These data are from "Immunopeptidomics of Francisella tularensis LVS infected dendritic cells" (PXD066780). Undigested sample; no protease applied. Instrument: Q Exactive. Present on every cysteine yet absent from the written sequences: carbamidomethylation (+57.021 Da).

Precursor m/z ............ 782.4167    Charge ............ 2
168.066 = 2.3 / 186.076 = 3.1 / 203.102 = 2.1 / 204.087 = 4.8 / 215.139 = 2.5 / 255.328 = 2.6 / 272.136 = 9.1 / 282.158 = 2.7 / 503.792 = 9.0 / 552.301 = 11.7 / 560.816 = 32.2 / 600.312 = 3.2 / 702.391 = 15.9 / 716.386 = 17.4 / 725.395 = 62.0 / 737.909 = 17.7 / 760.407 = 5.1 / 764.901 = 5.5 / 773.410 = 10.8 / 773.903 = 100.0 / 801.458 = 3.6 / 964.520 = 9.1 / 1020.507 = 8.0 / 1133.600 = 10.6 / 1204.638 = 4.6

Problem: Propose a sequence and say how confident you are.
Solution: LTNDRYVASLAARN
Confidence: very strong, 99%

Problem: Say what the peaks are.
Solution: 773.90 p-NH3²⁺, 560.82 y(10)²⁺, 716.39 b(13)²⁺, 702.39 y(7), 552.30 y(10)-NH3²⁺, 773.41 p-H2O²⁺, 1133.60 b(10), 272.14 y(2)-NH3, 964.52 y(9), 1020.51 b(9), 1204.64 b(11), 801.46 y(8), 600.31 b(5), 215.14 b(2)

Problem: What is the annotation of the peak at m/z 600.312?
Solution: What appears at m/z 600.312 is b(5), namely the first 5 residues (LTNDR), charge 1+.

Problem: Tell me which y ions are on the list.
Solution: y7, y8, y9 and y10.

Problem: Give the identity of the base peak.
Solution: m/z 773.903, ion p-NH3²⁺, the whole peptide after loss of ammonia.

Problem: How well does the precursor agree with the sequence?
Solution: The theoretical m/z is 782.4155, which gives an error of +1.5 ppm.